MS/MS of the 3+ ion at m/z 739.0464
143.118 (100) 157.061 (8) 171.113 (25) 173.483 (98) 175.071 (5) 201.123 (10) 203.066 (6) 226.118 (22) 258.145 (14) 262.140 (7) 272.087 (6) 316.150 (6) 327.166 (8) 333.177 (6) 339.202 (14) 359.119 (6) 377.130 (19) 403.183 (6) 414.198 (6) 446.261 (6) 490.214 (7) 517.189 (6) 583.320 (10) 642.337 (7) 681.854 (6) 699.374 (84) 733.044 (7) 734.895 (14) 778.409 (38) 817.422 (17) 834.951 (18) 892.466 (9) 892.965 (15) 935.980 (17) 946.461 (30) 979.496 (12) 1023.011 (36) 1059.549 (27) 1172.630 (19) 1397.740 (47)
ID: GISSSDISAPQLIESFHLADK
Confidence: 0.99
Lower-ranked matches: -
Mods: none
Elemental formula: C97H155N25O34
Monoisotopic mass: 2214.1168 Da
Share of listed intensity explained: 84%
Bonds covered: 16 of 20
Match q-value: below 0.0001
From protein: protein-serine/threonine phosphatase (CHLRE_04g218150v5, A0A2K3DU16)
Protein positions: 177-197
Organism: Chlamydomonas reinhardtii
Order not shown by the fragments: G1-I2, P10-Q11, S15-F16, D20-K21
Peak annotations:
143.118 (100) [a2] 157.061 (8) [internal SS-H2O] 171.113 (25) [b2] 173.483 (98) [?] 175.071 (5) [internal SS] 201.123 (10) [internal IS] 203.066 (6) [internal SD] 226.118 (22) [internal PQ] 258.145 (14) [b3] 262.140 (7) [y2] 272.087 (6) [?] 316.150 (6) [y3-NH3] 327.166 (8) [b4-H2O] 333.177 (6) [y3] 339.202 (14) [internal PQL] 359.119 (6) [?] 377.130 (19) [internal SSSD] 403.183 (6) [internal SSDI] 414.198 (6) [b5-H2O] 446.261 (6) [y4] 490.214 (7) [?] 517.189 (6) [?] 583.320 (10) [y5] 642.337 (7) [y11-NH3^2+] 681.854 (6) [?] 699.374 (84) [y12^2+] 733.044 (7) [precursor-H2O^3+] 734.895 (14) [y13^2+] 778.409 (38) [y14^2+] 817.422 (17) [y7] 834.951 (18) [y15^2+] 892.466 (9) [y16^2+] 892.965 (15) [y16^2+ M+1] 935.980 (17) [y17^2+] 946.461 (30) [y8] 979.496 (12) [y18^2+] 1023.011 (36) [y19^2+] 1059.549 (27) [y9] 1172.630 (19) [y10] 1397.740 (47) [y12]

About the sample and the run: Species of origin: Chlamydomonas reinhardtii. Conditions of this sample: material: soluble secretome of mating gametes; extract: SDS-PAGE gel slice, tryptic digest. Digested with trypsin. Mass spectrometer: Orbitrap Fusion. Fragmentation method: HCD.